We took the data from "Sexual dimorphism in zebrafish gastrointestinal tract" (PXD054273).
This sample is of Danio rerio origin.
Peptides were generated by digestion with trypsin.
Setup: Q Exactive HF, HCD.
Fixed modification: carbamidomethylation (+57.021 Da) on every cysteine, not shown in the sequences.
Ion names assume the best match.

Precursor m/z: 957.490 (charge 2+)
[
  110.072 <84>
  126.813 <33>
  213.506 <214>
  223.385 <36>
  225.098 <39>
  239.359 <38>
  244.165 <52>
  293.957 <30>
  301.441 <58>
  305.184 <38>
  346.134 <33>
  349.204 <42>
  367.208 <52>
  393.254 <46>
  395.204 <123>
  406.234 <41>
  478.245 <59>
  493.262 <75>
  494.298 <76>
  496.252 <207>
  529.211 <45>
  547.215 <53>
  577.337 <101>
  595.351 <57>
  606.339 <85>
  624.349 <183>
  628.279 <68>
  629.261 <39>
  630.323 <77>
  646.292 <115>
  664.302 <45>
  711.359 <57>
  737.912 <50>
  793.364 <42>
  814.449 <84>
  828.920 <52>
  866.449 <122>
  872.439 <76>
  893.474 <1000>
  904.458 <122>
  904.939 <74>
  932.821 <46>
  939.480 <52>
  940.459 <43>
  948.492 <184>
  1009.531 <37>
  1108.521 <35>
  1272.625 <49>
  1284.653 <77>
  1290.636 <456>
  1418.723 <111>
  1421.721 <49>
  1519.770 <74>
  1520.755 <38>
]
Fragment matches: 110.072 [imm(H)], 225.098 [internal SH], 305.184 [y3], 367.208 [a4], 395.204 [b4], 406.234 [y4], 478.245 [b5-H2O], 493.262 [y5], 496.252 [b5], 606.339 [b6-H2O], 624.349 [b6], 630.323 [y6], 711.359 [b13²⁺], 814.449 [y8], 828.920 [y15²⁺], 872.439 [y16²⁺], 948.492 [prec-H2O²⁺], 1272.625 [y12-H2O], 1284.653 [b12], 1290.636 [y12], 1418.723 [y13], 1421.721 [b13], 1519.770 [y14]
Likeliest peptide: GLSHTKPTYDALHSTTGK
Match confidence: confident, 99%
Mods: none; Theoretical neutral mass: 1912.9643 Da; Explained intensity: 45%; Backbone bonds with an ion: 10 of 17; From protein: Sucrase-isomaltase, intestinal (si, A0AC58HWA7); Species: Danio rerio; Precursor neutral mass: 1912.965 Da; Peptide ends: one end was not made by the enzyme; Stretches of unproven order: G1-L2, P7-D10, A11-L12, T16-K18